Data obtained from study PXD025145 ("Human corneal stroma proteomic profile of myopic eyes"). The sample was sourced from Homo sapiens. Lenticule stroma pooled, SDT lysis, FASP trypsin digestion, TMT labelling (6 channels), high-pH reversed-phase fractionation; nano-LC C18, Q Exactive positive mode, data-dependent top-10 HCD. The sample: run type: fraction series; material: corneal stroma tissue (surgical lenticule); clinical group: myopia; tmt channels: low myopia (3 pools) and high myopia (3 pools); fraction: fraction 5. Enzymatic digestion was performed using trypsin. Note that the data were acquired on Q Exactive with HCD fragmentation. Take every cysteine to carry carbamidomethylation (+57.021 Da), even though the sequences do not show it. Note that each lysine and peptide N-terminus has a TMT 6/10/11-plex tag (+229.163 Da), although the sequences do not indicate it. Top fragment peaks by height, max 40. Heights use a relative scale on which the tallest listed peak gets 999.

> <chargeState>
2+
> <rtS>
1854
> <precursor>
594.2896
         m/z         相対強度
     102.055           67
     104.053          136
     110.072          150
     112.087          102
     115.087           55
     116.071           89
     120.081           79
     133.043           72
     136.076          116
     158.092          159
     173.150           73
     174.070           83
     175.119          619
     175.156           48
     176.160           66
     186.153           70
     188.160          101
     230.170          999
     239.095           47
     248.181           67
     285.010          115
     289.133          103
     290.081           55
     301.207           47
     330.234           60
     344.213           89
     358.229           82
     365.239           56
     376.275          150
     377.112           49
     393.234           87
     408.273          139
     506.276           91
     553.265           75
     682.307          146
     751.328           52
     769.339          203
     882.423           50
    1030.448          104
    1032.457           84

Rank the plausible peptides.
YCESIMR (confidence 99%)

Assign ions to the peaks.
imm(E) 102.06
imm(M) 104.05
imm(R-NH3) 112.09
imm(C(cam)) 133.04
imm(Y) 136.08
y1-NH3 158.09
y1 175.12
tag ion 230.17
y2-NH3 289.13
a1 365.24
internal CES 377.11
b1 393.23
y4 506.28
b2 553.27
b3 682.31
b4-H2O 751.33
b4 769.34
b5 882.42

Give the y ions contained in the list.
y1 and y4.